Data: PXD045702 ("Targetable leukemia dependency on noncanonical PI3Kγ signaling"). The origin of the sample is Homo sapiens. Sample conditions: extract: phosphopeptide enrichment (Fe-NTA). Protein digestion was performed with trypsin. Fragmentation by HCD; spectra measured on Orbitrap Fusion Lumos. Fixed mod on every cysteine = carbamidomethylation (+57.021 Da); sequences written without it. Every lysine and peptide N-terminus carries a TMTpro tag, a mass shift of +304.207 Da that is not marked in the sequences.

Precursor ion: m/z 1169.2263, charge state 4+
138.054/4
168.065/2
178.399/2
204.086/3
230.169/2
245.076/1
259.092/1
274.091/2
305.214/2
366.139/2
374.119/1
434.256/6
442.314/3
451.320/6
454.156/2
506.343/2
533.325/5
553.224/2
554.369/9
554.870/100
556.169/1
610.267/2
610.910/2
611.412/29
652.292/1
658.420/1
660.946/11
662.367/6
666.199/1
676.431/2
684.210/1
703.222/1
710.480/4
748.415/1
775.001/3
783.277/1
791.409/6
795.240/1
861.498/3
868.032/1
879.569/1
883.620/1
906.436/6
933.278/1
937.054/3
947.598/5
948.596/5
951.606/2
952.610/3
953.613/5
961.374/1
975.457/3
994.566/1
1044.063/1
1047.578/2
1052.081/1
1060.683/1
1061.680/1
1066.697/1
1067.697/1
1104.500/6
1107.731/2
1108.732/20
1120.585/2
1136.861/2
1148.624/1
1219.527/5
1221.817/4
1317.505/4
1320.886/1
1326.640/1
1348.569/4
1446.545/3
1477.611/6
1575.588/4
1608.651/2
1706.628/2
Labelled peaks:
| m/z | ion |
|---|---|
| 451.320 | y1 +K |
| 883.620 | y2 +K |
| 442.314 | y2^2+ |
| 506.343 | y3^2+ +Q |
| 1108.732 | y4 +P |
| 554.870 | y4^2+ |
| 1221.817 | y5 +I |
| 611.412 | y5^2+ |
| 1320.886 | y6 +V |
| 660.946 | y6^2+ |
| 710.480 | y7^2+ +V |
| 775.001 | y8^2+ +E |
| 868.032 | y10^2+ +GE |
| 434.256 | b1 +E |
| 533.325 | b2 +V |
| 662.367 | b3 +E |
| 791.409 | b4 +E |
| 906.436 | b5 +D |
| 1317.505 | b8 +S(+79.97)ED |
| 1446.545 | b9 +E |
| 1575.588 | b10 +E |
| 1706.628 | b11 +M |
| 975.457 | b6-98 |
| 1104.500 | b7-98 |
| 1219.527 | b8-98 |
| 1348.569 | b9-98 |
| 1477.611 | b10-98 |
| 1608.651 | b11-98 |
| 245.076 | int. ED |
| 259.092 | int. EE |
| 374.119 | int. EED |
| 658.420 | int. PQK |
| 305.214 | whole tag |
Peptide: EVEEDS(+79.97)EDEEMS(+79.97)EDEEDDS(+79.97)S(+79.97)GEEVVIPQKK
Reliability: 98%
PTMs: phosphorylation on S6, phosphorylation on S12, phosphorylation on S19 and phosphorylation on S20; Elemental formula: C161[13C]21H292N36[15N]6O89P4S; Backbone bonds with an ion: 18 of 29; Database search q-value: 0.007; Protein match: Nucleolin (NCL, P19338); Residues: 23-52; Neutral mass: 4672.876 Da